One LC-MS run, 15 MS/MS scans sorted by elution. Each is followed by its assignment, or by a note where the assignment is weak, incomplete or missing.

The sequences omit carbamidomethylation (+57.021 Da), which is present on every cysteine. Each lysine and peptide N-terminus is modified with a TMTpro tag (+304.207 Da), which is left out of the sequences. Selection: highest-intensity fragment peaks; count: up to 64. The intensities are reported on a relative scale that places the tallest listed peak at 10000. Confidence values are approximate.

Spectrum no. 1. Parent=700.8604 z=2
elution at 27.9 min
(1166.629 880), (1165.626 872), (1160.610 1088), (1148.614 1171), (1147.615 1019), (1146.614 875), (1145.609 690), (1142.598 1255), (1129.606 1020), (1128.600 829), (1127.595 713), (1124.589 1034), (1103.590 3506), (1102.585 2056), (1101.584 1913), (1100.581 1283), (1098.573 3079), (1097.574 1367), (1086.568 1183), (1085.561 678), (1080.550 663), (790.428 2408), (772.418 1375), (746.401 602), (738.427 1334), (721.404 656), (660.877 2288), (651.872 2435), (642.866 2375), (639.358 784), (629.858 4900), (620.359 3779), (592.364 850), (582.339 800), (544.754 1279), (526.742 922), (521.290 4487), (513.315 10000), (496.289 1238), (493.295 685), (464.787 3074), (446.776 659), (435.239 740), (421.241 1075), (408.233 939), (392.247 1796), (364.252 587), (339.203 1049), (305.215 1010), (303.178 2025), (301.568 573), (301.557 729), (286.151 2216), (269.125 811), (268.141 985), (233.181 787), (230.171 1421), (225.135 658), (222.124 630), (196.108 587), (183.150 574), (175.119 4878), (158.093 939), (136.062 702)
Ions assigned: 175.119: y1; 303.178: y2; 513.315: y4; 392.247: b1; 521.290: b2; 620.359: b3; 721.404: b4; 158.093: y1-NH3; 286.151: y2-NH3; 496.289: y4-NH3; 582.339: y5-H3PO4; 790.428: b5-H3PO4; 364.252: a1; 493.295: a2; 592.364: a3; 651.872: precursor-H3PO4++; 339.203: int(PIQ); 305.215: cleaved tag
Putative peptide: SEVTS(ph)PIQR
How sure: confident
Next best: nothing close

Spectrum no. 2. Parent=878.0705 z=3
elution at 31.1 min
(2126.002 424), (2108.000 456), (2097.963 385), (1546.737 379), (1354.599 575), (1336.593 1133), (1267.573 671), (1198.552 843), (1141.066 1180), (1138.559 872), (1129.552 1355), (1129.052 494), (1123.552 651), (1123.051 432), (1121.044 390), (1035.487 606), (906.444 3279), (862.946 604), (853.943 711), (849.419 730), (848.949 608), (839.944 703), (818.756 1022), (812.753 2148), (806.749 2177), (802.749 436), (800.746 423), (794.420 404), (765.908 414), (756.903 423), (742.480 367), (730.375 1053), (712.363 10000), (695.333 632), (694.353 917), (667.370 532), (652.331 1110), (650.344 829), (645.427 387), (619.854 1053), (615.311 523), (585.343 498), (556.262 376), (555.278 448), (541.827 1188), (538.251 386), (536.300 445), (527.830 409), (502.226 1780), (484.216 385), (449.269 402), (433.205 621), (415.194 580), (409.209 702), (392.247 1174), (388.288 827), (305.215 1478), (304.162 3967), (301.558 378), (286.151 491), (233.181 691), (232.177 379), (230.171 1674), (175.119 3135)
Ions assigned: 175.119: y1; 304.162: y2; 433.205: y3; 392.247: b1; 449.269: b2; 536.300: b3; 650.344: b4; 541.827: b5++; 585.343: b6++; 286.151: y2-H2O; 415.194: y3-H2O; 502.226: y4-H3PO4; 615.311: y5-H3PO4; 712.363: y6-H3PO4; 849.419: y7-H3PO4; 906.444: y8-H3PO4; 1035.487: y9-H3PO4; 1198.552: y10-H3PO4; 619.854: b7-H3PO4++; 765.908: b9-H3PO4++; 794.420: b10-H3PO4++; 862.946: b11-H3PO4++; 305.215: cleaved tag
Putative peptide: SGSNKSS(ph)YEGHPLS(ph)EER
How sure: probable
Next best: SGSNKS(ph)SYEGHPLS(ph)EER [unlikely]
Localization is not certain.

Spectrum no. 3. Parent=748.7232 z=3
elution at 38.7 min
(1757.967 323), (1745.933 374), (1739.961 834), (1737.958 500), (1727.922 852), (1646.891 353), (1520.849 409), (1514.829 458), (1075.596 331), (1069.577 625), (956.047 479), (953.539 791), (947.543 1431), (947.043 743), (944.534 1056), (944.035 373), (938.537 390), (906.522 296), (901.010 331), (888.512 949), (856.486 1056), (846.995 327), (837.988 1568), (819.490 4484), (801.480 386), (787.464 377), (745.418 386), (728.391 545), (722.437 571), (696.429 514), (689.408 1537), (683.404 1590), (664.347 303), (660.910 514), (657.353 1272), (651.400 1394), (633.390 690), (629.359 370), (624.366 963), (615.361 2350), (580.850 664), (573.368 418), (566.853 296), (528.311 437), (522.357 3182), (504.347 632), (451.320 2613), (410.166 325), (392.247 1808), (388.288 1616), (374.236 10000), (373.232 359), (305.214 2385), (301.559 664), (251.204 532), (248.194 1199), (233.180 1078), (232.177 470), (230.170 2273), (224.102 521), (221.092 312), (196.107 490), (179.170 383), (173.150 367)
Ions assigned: 451.320: y1; 522.357: y2; 651.400: y3; 722.437: y4; 819.490: y5; 745.418: y8++; 504.347: y2-H2O; 633.390: y3-H2O; 801.480: y5-H2O; 888.512: y6-H3PO4; 660.910: y7-H3PO4++; 696.429: y8-H3PO4++; 837.988: y11-H3PO4++; 528.311: b3-H3PO4; 657.353: b4-H3PO4; 728.391: b5-H3PO4; 580.850: b6-H3PO4++; 664.347: b7-H3PO4++; 787.464: int(PGEAK); 305.214: cleaved tag
Putative peptide: S(ph)PGEAKS(ph)PAEAK
How sure: confident
Next best: nothing close

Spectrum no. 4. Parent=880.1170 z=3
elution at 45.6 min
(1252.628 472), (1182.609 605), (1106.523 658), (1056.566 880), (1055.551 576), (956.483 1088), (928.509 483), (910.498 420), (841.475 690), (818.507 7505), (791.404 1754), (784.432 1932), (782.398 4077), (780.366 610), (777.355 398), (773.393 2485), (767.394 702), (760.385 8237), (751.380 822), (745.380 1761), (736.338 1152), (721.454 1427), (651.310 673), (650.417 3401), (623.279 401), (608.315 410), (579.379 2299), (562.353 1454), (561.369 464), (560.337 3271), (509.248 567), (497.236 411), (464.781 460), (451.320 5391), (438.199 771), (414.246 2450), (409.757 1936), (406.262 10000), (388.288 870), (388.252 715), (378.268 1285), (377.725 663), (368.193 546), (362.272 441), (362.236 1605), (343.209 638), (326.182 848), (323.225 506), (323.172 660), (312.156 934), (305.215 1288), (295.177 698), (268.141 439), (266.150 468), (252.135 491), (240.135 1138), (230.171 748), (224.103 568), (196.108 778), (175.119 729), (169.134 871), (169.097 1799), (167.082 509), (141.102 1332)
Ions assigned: 451.320: y1; 579.379: y2; 650.417: y3; 721.454: y4; 818.507: y5; 409.757: y5++; 406.262: b1; 560.337: b3; 841.475: b6; 928.509: b7; 1056.566: b8; 561.369: y2-H2O; 562.353: y2-NH3; 910.498: b7-H2O; 1182.609: b10-H3PO4; 378.268: a1; 141.102: int(PA-CO); 169.097: int(PA); 240.135: int(PAA); 252.135: int(PGP); 312.156: int(PVD); 368.193: int(QPAA); 497.236: int(PPSSQ); 305.215: cleaved tag
Putative peptide: TPGPPSSQGS(ph)PVDTQPAAQK
How sure: probable
Next best: TPGPPSSQGSPVDT(ph)QPAAQK [unlikely]
Localization is not certain.

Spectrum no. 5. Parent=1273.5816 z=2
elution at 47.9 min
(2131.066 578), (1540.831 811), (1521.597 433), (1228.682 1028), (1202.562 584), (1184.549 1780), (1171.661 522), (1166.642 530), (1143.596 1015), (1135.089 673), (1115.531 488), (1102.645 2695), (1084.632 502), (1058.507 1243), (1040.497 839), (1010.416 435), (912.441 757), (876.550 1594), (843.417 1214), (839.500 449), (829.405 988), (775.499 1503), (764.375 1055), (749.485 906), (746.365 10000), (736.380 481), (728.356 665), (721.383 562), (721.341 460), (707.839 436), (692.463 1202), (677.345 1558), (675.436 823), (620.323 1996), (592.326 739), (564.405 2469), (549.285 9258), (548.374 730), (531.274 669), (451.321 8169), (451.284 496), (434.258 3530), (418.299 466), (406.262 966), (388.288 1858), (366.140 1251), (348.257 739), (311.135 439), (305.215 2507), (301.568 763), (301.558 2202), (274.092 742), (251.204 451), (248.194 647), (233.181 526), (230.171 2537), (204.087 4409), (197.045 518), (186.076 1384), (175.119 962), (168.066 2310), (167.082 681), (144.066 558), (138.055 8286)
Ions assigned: 451.321: y1; 564.405: y2; 692.463: y3; 839.500: y4; 1166.642: y7; 434.258: b1; 549.285: b2; 620.323: b3; 677.345: b4; 764.375: b5; 675.436: y3-NH3; 775.499: y4-CH4SO; 876.550: y5-CH4SO; 1102.645: y7-CH4SO; 531.274: b2-H2O; 746.365: b5-H2O; 843.417: b6-H2O; 1010.416: b7-H2O; 1058.507: b8-H3PO4; 1115.531: b9-H3PO4; 406.262: a1; 592.326: a3; 736.380: a5; 305.215: cleaved tag
Putative peptide: EDAGSPS(ph)QGS(ph)PETM(ox)QLK
How sure: possible
Next best: EDAGS(ph)PSQGS(ph)PETM(ox)QLK [unlikely]
Localization is not certain.

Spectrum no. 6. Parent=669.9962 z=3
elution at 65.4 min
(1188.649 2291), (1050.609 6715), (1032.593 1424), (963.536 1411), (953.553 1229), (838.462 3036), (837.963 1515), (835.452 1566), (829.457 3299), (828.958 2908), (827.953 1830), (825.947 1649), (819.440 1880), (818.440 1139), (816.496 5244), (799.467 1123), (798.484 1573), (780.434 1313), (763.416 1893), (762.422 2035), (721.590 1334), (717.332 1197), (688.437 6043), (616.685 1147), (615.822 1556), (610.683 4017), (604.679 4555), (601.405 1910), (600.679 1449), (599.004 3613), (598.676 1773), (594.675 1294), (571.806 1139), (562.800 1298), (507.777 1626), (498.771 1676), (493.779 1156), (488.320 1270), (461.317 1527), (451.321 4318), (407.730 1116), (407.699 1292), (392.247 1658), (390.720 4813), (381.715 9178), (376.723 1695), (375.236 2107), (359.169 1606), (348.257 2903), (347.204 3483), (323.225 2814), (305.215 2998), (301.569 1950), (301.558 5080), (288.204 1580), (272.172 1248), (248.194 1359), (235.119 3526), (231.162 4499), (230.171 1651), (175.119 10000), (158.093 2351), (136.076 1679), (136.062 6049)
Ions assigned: 175.119: y1; 288.204: y2; 375.236: y3; 488.320: y4; 601.405: y5; 688.437: y6; 816.496: y7; 953.553: y8; 1050.609: y9; 461.317: b1; 231.162: b1++; 158.093: y1-NH3; 798.484: y7-H2O; 799.467: y7-NH3; 1032.593: y9-H2O; 347.204: b3-H3PO4++; 136.076: imm Y; 305.215: cleaved tag
Putative peptide: RYS(ph)S(ph)PHQSLLSIR
How sure: probable
Next best: RY(ph)SS(ph)PHQSLLSIR [unlikely]
Localization is not certain.

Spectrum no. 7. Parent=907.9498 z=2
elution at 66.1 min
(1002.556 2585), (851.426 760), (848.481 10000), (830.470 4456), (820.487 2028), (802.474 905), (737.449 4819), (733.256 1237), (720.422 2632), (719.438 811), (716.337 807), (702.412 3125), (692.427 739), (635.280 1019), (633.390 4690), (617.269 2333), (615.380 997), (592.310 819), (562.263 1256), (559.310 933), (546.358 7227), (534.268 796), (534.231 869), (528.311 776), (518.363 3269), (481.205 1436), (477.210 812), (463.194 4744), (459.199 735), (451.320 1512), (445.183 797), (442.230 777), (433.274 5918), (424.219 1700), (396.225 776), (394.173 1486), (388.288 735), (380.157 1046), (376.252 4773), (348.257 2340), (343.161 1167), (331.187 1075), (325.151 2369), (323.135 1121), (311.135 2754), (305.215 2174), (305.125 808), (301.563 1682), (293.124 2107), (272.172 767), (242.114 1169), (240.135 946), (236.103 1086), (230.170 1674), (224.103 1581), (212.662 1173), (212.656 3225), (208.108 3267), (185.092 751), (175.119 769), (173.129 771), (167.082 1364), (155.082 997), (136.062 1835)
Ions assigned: 559.310: y6; 376.252: b1; 433.274: b2; 546.358: b3; 633.390: b4; 720.422: b5; 848.481: b6; 1002.556: b8; 615.380: b4-H2O; 702.412: b5-H2O; 830.470: b6-H2O; 348.257: a1; 518.363: a3; 692.427: a5; 820.487: a6; 155.082: int(PG); 167.082: int(PS-H2O); 185.092: int(PS); 224.103: int(PGS-H2O); 242.114: int(PGS); 343.161: int(PSGT); 442.230: int(PSGTV); 305.215: cleaved tag
Putative peptide: AGISSQPGSS(ph)PSGTVV
How sure: probable
Next best: nothing close

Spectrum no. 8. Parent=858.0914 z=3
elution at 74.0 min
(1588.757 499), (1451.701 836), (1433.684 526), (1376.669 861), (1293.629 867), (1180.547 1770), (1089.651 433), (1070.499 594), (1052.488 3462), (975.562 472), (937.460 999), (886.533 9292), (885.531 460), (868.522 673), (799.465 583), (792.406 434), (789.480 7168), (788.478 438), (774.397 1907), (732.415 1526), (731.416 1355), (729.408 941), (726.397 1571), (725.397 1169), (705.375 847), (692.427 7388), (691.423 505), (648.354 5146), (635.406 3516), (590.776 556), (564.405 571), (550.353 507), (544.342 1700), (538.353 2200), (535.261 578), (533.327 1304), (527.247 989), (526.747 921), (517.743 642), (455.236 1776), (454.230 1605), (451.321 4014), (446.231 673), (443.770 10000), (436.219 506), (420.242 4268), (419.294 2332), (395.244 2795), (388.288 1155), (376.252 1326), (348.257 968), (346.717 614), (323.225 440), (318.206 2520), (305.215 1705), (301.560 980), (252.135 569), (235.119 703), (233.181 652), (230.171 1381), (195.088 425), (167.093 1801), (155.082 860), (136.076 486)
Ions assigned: 451.321: y1; 538.353: y2; 635.406: y3; 318.206: y3++; 692.427: y4; 346.717: y4++; 789.480: y5; 395.244: y5++; 886.533: y6; 443.770: y6++; 420.242: b1; 533.327: b2; 648.354: b3; 705.375: b4; 868.522: y6-H2O; 774.397: b5-H3PO4; 937.460: b6-H3PO4; 1052.488: b7-H3PO4; 1180.547: b8-H3PO4; 1293.629: b9-H3PO4; 1451.701: b11-H3PO4; 1588.757: b12-H3PO4; 155.082: int(PG); 167.093: int(GH-CO); 195.088: int(GH); 235.119: int(HP); 252.135: int(PPG); 436.219: int(PPGPS); 136.076: imm Y; 305.215: cleaved tag
Putative peptide: DLDGS(ph)YDQLTGHPPGPSK
How sure: confident
Next best: nothing close

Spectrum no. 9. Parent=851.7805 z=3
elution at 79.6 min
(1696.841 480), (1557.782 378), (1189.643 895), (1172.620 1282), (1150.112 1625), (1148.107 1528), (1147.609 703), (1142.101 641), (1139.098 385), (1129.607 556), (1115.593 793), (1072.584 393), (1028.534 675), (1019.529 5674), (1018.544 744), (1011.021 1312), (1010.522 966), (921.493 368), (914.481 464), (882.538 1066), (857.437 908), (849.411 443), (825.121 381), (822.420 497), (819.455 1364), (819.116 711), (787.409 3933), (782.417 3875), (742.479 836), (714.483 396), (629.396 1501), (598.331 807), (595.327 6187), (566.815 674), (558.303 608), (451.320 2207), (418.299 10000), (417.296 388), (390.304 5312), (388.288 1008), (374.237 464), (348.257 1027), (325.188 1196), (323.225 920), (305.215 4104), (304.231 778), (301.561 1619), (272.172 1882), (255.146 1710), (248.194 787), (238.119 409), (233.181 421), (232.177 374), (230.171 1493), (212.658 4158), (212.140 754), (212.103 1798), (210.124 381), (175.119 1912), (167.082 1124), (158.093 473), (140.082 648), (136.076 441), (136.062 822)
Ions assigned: 175.119: y1; 272.172: y2; 598.331: y6; 782.417: y8; 566.815: y11++; 1189.643: y12; 595.327: y12++; 787.409: y16++; 418.299: b1; 629.396: b3; 742.479: b4; 158.093: y1-NH3; 255.146: y2-NH3; 921.493: y9-NH3; 1018.544: y10-NH3; 1115.593: y11-NH3; 558.303: y11-NH3++; 1172.620: y12-NH3; 857.437: y18-H3PO4++; 1019.529: y21-H3PO4++; 882.538: b6-H3PO4; 390.304: a1; 714.483: a4; 819.116: precursor-H3PO4+++; 212.103: int(PN); 325.188: int(PNL); 305.215: cleaved tag; 819.455: precursor-H3PO4+++ isotope
Putative peptide: LPNLAS(ph)PSAEGPPRPSPGTAPR
How sure: probable
Next best: nothing close

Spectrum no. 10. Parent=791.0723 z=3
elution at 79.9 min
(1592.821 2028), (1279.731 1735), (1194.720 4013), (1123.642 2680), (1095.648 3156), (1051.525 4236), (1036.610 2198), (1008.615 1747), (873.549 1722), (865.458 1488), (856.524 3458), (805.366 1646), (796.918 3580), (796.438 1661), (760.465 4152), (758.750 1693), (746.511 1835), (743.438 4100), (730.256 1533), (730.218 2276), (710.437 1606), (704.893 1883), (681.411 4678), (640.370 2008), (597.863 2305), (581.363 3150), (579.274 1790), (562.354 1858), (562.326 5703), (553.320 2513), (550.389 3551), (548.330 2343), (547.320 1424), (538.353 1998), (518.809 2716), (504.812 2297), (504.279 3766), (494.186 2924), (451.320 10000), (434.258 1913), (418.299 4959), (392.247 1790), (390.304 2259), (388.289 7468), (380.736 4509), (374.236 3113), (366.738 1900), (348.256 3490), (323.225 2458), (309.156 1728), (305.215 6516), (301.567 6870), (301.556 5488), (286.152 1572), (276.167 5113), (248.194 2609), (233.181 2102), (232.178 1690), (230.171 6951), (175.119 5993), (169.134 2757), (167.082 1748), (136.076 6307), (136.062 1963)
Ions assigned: 681.411: y3; 796.438: y4; 760.465: b4; 380.736: b4++; 873.549: b5; 1036.610: b6; 518.809: b6++; 1123.642: b7; 562.326: b7++; 1279.731: b9; 640.370: b9++; 704.893: b10++; 865.458: y5-H3PO4; 1051.525: y7-H3PO4; 743.438: b4-NH3; 856.524: b5-NH3; 553.320: b7-H2O++; 1592.821: b12-H3PO4; 796.918: b12-H3PO4++; 1008.615: a6; 1095.648: a7; 136.076: imm Y; 305.215: cleaved tag
Putative peptide: RLGELYSVGES(ph)DKET
How sure: confident
Next best: nothing close

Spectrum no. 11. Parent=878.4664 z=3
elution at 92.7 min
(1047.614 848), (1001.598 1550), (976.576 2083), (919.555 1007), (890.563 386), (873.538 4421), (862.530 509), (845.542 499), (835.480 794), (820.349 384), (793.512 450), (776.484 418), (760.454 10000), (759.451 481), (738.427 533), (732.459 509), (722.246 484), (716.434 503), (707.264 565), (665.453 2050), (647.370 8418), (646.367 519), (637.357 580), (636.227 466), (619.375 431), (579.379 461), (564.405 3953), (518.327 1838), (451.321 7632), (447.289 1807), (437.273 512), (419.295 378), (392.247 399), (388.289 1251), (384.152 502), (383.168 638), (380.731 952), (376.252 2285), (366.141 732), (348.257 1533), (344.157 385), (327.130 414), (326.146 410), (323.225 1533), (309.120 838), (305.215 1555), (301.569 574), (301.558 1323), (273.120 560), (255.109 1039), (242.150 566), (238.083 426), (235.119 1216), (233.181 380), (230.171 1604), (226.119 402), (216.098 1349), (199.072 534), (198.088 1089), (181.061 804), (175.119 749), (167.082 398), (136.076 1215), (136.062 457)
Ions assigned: 451.321: y1; 564.405: y2; 665.453: y3; 793.512: y4; 376.252: b1; 447.289: b2; 518.327: b3; 647.370: b4; 760.454: b5; 873.538: b6; 1001.598: b7; 776.484: y4-NH3; 862.530: y5-H3PO4; 919.555: y6-H3PO4; 976.576: y7-H3PO4; 1047.614: y8-H3PO4; 348.257: a1; 419.295: a2; 619.375: a4; 732.459: a5; 845.542: a6; 198.088: int(QS-H2O); 216.098: int(QS); 242.150: int(LQ); 255.109: int(SQG-H2O); 273.120: int(SQG); 326.146: int(QSQ-H2O); 344.157: int(QSQ); 305.215: cleaved tag
Putative peptide: AAAELLQSQGSQAGGS(ph)QTLK
How sure: confident
Next best: nothing close

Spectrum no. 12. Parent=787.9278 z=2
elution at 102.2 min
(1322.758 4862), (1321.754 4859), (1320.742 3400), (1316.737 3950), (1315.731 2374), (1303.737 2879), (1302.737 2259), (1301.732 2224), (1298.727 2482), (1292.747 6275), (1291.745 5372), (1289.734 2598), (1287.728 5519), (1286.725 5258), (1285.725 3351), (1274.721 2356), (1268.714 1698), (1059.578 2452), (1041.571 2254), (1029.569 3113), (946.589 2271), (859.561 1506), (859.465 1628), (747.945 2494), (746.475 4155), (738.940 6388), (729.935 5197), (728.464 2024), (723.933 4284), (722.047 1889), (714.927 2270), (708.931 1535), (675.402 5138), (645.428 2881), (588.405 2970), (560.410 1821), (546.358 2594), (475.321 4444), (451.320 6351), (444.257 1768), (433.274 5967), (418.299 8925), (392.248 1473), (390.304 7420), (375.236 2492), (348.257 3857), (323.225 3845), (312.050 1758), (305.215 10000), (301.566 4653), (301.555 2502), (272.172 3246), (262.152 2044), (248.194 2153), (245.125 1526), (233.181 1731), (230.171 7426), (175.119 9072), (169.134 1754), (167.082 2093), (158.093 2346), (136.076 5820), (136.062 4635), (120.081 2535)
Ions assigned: 175.119: y1; 262.152: y2; 375.236: y3; 418.299: b1; 475.321: b2; 588.405: b3; 645.428: b4; 746.475: b5; 859.561: b6; 946.589: b7; 158.093: y1-NH3; 245.125: y2-NH3; 444.257: y4-H3PO4; 1059.578: y11-H3PO4; 728.464: b5-H2O; 390.304: a1; 560.410: a3; 738.940: precursor-H3PO4++; 305.215: cleaved tag
Putative peptide: LGLGTLSSS(ph)LSR
How sure: probable
Next best: LGLGTLSS(ph)SLSR [unlikely]
Localization is not certain.

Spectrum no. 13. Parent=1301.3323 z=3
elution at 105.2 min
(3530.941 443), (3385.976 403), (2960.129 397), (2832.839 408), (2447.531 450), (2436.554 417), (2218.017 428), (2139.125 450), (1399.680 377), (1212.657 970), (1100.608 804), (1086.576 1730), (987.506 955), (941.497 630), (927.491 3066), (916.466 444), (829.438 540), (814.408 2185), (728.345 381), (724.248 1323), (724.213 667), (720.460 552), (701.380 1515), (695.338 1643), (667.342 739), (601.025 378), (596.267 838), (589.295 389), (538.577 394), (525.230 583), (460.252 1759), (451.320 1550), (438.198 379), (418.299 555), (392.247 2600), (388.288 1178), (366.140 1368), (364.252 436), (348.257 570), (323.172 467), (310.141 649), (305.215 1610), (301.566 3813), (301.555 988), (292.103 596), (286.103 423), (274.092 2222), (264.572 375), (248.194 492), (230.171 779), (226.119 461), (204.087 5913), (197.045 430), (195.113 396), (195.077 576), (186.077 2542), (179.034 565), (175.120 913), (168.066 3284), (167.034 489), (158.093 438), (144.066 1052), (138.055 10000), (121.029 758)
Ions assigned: 175.120: y1; 460.252: y4; 589.295: y5; 814.408: y7; 927.491: y8; 1212.657: y19++; 392.247: b1; 701.380: b4; 829.438: b5; 916.466: b6; 987.506: b7; 1086.576: b8; 158.093: y1-NH3; 364.252: a1; 310.141: int(PPD); 438.198: int(PPDQ); 525.230: int(PPDQS); 596.267: int(PPDQSA); 305.215: cleaved tag
Putative peptide: SPPDQSAVPNT(ph)PPSTPVKLEEDLPQEPTSR
How sure: probable
Next best: nothing close

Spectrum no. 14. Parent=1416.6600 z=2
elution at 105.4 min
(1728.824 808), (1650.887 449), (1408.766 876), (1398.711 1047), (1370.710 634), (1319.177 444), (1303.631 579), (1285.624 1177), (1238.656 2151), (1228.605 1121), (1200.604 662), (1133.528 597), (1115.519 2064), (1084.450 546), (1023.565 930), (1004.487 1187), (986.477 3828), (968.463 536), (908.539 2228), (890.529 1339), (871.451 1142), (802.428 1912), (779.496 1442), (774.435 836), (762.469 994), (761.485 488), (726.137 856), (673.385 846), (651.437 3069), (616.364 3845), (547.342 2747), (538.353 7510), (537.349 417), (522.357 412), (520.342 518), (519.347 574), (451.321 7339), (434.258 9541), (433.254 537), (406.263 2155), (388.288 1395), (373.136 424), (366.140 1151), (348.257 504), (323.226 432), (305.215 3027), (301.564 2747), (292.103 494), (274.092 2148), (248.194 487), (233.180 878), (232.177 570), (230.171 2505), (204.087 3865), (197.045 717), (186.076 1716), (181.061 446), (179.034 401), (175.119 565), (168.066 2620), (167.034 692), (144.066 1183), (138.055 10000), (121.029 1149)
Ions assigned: 451.321: y1; 538.353: y2; 651.437: y3; 779.496: y4; 908.539: y5; 1023.565: y6; 1238.656: y8; 1408.766: y10; 1650.887: y12; 434.258: b1; 547.342: b2; 520.342: y2-H2O; 761.485: y4-H2O; 762.469: y4-NH3; 890.529: y5-H2O; 616.364: b3-H3PO4; 673.385: b4-H3PO4; 802.428: b5-H3PO4; 1084.450: b7-H3PO4; 406.263: a1; 519.347: a2; 373.136: int(QDE); 305.215: cleaved tag
Putative peptide: ELS(ph)GES(ph)DELGISQDEQLSK
How sure: probable
Next best: ELS(ph)GESDELGIS(ph)QDEQLSK [unlikely]
Localization is not certain.

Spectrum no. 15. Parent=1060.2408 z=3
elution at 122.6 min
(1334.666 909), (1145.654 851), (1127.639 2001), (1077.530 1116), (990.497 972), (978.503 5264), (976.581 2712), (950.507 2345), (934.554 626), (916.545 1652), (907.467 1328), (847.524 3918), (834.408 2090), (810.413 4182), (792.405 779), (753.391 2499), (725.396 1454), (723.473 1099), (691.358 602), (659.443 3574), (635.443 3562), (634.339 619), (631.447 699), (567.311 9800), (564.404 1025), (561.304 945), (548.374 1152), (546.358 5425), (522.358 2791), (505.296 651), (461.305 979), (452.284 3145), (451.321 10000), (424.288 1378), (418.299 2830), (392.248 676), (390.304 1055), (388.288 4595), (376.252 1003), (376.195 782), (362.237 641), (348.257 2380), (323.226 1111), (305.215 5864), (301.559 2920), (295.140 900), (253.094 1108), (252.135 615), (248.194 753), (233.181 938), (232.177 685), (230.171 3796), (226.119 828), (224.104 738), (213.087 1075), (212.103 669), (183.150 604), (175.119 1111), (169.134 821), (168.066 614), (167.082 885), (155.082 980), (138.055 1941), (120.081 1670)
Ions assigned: 451.321: y1; 522.358: y2; 635.443: y3; 847.524: y5; 452.284: b1; 567.311: b2; 753.391: b3; 810.413: b4; 907.467: b5; 978.503: b6; 916.545: y6-H3PO4; 1127.639: y8-H3PO4; 792.405: b4-H2O; 424.288: a1; 725.396: a3; 950.507: a6; 155.082: int(GP); 212.103: int(PN); 213.087: int(PD); 226.119: int(GPA); 976.581: int(PPTTFK); 120.081: imm F; 305.215: cleaved tag
Putative peptide: FDWGPAPPTTFKPNS(ph)PDLAK
How sure: possible
Next best: FDWGPAPPTT(ph)FKPNSPDLAK [unlikely]; FDWGPAPPT(ph)TFKPNSPDLAK [unlikely]
Localization is not certain.

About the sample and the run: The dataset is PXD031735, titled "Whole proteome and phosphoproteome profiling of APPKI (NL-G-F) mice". The material is from Mus musculus. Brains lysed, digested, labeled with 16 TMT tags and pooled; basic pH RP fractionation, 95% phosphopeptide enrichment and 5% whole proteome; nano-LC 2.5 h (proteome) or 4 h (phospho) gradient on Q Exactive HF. Recorded for this sample: material: brain. Proteolysis: trypsin. MS2 spectra: HCD, acquired on Q Exactive HF.